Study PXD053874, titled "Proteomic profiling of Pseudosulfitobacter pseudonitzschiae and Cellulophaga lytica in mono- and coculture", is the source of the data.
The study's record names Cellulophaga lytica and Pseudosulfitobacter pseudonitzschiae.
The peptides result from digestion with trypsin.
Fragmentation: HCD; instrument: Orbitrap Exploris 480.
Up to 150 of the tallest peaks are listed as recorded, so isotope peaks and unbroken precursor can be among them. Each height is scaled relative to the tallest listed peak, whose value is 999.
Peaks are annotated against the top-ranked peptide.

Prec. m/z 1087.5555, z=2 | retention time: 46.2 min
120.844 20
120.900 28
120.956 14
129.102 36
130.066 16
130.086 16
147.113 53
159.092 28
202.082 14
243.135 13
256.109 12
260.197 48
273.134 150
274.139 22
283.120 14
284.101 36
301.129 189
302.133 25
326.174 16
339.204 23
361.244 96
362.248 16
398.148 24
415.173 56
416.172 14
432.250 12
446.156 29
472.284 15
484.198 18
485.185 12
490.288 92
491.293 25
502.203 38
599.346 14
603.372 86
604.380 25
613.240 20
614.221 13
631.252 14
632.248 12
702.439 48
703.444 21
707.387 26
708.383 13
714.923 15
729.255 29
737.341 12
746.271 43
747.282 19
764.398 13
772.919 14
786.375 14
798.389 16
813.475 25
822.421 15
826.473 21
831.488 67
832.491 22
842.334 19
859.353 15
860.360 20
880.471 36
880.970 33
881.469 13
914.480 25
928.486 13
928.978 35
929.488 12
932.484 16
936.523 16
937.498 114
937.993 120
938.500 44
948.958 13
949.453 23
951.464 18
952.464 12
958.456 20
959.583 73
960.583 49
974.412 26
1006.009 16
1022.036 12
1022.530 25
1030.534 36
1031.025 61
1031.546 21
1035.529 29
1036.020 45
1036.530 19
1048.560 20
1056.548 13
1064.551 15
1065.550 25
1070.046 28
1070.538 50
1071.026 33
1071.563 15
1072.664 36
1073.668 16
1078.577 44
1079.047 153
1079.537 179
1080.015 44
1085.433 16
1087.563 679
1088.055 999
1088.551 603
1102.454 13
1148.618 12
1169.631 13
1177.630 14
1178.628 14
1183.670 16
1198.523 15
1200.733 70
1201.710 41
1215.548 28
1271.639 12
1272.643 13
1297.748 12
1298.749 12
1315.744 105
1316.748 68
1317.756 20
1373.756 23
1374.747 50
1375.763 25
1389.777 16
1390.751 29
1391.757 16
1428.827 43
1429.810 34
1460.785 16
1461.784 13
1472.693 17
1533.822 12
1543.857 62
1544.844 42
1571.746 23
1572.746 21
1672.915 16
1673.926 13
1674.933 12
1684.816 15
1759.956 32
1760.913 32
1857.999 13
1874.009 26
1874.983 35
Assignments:
147.113 → y1
260.197 → y2
361.244 → y3
490.288 → y4
603.372 → y5
702.439 → y6
831.488 → y7
959.583 → y8
1072.664 → y9
1200.733 → y10
1315.744 → y11
1428.827 → y12
714.923 → y12++
1543.857 → y13
1672.915 → y14
1759.956 → y15
880.471 → y15++
1874.009 → y16
937.498 → y16++
1030.534 → y17++
301.129 → b2
415.173 → b3
502.203 → b4
631.252 → b5
746.271 → b6
859.353 → b7
1102.454 → b9
1215.548 → b10
1472.693 → b12
1571.746 → b13
786.375 → b13++
1684.816 → b14
129.102 → y1-H2O
130.086 → y1-NH3
472.284 → y4-H2O
813.475 → y7-H2O
1297.748 → y11-H2O
1298.749 → y11-NH3
928.486 → y16-H2O++
928.978 → y16-NH3++
283.120 → b2-H2O
284.101 → b2-NH3
398.148 → b3-NH3
484.198 → b4-H2O
485.185 → b4-NH3
613.240 → b5-H2O
614.221 → b5-NH3
729.255 → b6-NH3
842.334 → b7-NH3
1085.433 → b9-NH3
1198.523 → b10-NH3
948.958 → b16-H2O++
949.453 → b16-NH3++
1006.009 → b17-NH3++
273.134 → a2
1079.047 → precursor-NH3++
202.082 → int NS
243.135 → int IE
446.156 → int NSED
159.092 → immonium W
274.139 → a2 isotope
302.133 → b2 isotope
362.248 → y3 isotope
416.172 → b3 isotope
491.293 → y4 isotope
604.380 → y5 isotope
703.444 → y6 isotope
832.491 → y7 isotope
880.970 → y15++ isotope
881.469 → y15++ 2nd isotope
937.993 → y16++ isotope
938.500 → y16++ 2nd isotope
960.583 → y8 isotope
1073.668 → y9 isotope
1316.748 → y11 isotope
1317.756 → y11 2nd isotope
1572.746 → b13 isotope
1673.926 → y14 isotope
1674.933 → y14 2nd isotope
Rank 1: NWNSEDIDQIKEVIETLK (99%)
Mods: none
Elemental formula: C95H152N24O34
Theoretical neutral mass: 2173.0903 Da
Precursor mass error: +2.8 ppm
Explained intensity: 43%
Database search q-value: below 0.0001
Organism: Cellulophaga lytica
Likely interfering peptide: NVHLSGGVGIGGVLEPLQASPVIIEDGAFIGSR, charge 3, m/z 1086.93; its peaks: y7 707.387, b12 1048.560, y11 1177.630, y14 1460.785